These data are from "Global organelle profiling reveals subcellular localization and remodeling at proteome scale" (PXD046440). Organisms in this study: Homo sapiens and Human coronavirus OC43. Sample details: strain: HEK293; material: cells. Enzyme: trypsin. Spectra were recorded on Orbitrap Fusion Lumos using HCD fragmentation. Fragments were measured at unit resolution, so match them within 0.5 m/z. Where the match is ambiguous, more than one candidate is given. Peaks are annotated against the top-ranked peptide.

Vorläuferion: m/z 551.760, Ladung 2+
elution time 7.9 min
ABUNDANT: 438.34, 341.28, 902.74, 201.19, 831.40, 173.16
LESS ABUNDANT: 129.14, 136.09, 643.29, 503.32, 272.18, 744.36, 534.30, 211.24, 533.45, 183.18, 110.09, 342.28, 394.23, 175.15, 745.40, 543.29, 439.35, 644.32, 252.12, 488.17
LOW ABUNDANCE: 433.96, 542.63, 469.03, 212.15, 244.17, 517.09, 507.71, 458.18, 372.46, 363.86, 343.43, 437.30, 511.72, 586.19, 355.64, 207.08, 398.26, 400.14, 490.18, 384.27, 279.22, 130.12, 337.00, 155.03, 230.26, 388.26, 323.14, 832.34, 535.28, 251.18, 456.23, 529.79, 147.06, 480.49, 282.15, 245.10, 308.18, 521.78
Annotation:
ion	m/z
b2	201.19
y8	831.40
a2	173.16
y6	643.29
y2 or b3	272.18
y7	744.36
b2-H2O	183.18
y1	175.15
y6 M+1	644.32
a3	244.17
y4	458.18
y5	586.19
y8 M+1	832.34
Call: AEASTGQDAPR (prob. 99%)
Elemental formula: C43H71N15O19 | Calculated monoisotopic mass: 1101.5051 Da | Backbone bonds with an ion: 7 of 10 | Source protein: Uncharacterized protein C19orf44 (C19orf44, Q9H6X5) | Position in protein: 399-409 | Neutral mass: 1101.505 Da | Stretches of unproven order: A1-E2, D8-P10